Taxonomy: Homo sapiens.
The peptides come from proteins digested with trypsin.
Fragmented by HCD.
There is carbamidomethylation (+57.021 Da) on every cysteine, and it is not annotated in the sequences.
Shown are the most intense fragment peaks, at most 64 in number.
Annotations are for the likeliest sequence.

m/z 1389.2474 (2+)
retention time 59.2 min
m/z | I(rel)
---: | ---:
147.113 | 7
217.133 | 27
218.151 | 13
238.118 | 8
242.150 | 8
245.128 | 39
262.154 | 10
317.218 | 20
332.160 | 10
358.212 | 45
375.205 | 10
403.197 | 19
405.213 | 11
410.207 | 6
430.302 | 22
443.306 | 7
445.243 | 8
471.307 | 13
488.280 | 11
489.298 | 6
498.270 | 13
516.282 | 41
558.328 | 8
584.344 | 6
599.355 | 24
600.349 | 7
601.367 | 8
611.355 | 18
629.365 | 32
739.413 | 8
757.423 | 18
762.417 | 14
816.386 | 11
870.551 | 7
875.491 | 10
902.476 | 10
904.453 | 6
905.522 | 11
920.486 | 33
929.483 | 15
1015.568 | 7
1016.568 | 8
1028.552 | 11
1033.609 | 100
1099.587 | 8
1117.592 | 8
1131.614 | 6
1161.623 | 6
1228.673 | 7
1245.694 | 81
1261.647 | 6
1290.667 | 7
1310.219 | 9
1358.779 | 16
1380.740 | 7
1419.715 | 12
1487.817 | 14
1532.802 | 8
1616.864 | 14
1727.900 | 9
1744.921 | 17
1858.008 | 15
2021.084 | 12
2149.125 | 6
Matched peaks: 147.113 [y1 +K], 218.151 [y2 +A], 317.218 [y3 +V], 430.302 [y4 +I], 870.551 [y8], 1033.609 [y9 +Y], 1245.694 [y11 +PD], 1358.779 [y12 +I], 1487.817 [y13 +E], 1616.864 [y14 +E], 1744.921 [y15 +Q], 1858.008 [y16 +I], 2021.084 [y17 +Y], 2149.125 [y18 +Q], 1131.614 [y19^2 +L], 1310.219 [y22^2 +PFL], 403.197 [b4], 516.282 [b5 +L], 629.365 [b6 +L], 757.423 [b7 +Q], 920.486 [b8 +Y], 1161.623 [b10 +IQ], 1290.667 [b11 +E], 1419.715 [b12 +E], 1532.802 [b13 +I], 1228.673 [y11-NH3], 1727.900 [y15-NH3], 238.118 [b3-H2O], 498.270 [b5-H2O], 611.355 [b6-H2O], 739.413 [b7-H2O], 902.476 [b8-H2O], 1015.568 [b9-H2O], 375.205 [a4], 601.367 [a6], 1380.740 [precursor-NH3^2], 217.133 [internal-PF-CO], 242.150 [internal-LQ], 245.128 [internal-PF], 332.160 [internal-SPF], 358.212 [internal-PFL], 405.213 [internal-LQY], 445.243 [internal-SPFL], 599.355 [internal-PFLLQ], 762.417 [internal-PFLLQY], 1016.568 [b9-H2O isotope]
Top hit: ASPFLLQYIQEEIPDYRNAVIVAK
Est. probability: 0.70
Competing matches: ASPFLLQYIQEEIPN(deam)YRNAVIVAK (0.20)
More than one peptide fits the precursor and some of the fragments.
Measured neutral mass: 2776.480 Da